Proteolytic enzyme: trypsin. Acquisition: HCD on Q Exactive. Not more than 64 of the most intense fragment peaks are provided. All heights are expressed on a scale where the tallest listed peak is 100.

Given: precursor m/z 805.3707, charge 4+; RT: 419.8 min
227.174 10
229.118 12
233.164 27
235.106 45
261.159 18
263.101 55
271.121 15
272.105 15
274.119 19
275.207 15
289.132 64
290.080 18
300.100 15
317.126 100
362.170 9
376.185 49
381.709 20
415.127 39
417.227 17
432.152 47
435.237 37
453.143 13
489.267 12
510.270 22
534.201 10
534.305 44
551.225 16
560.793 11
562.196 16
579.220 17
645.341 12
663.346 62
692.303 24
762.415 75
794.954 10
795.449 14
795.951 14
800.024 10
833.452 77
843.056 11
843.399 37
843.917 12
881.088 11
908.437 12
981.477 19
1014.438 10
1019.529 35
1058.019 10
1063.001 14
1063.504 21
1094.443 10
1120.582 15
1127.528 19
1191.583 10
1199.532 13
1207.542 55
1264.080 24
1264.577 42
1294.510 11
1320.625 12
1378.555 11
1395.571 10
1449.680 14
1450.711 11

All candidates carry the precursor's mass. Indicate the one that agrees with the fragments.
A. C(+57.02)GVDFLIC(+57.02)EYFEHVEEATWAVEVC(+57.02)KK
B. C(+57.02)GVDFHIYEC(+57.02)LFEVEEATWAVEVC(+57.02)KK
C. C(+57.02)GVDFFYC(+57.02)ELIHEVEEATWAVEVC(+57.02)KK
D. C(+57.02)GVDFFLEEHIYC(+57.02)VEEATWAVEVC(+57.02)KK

C(+57.02)GVDFLIC(+57.02)EYFEHVEEATWAVEVC(+57.02)KK, listed as A. Number of matched b and y ions: 25 for A, 18 for B, 18 for C and 18 for D.

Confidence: high
Peak assignments:
317.126: b3
833.452: y7
762.415: y6
289.132: a3
663.346: y5
1207.542: y19^2+
263.101: internal-DF
376.185: internal-DFL
432.152: b4
235.106: internal-DF-CO
534.305: y4
1264.577: y20^2+ 13C
435.237: y3
1019.529: y8
233.164: internal-FL-CO
1264.080: y20^2+
692.303: b6
510.270: y8^2+
1063.504: y17^2+ 13C
381.709: y6^2+
981.477: y16^2+
1127.528: y18^2+
274.119: internal-IC(+57.02)
261.159: internal-FL
290.080: internal-C(+57.02)E
579.220: b5
417.227: y7^2+
551.225: a5
1120.582: y9
275.207: y2
1449.680: y12
1063.001: y17^2+
453.143: internal-C(+57.02)EY
1320.625: y21^2+
229.118: internal-VE
489.267: internal-DFLI
645.341: y5-H2O
843.056: y20^3+
560.793: y9^2+
1014.438: b16^2+
227.174: internal-LI
362.170: internal-VDF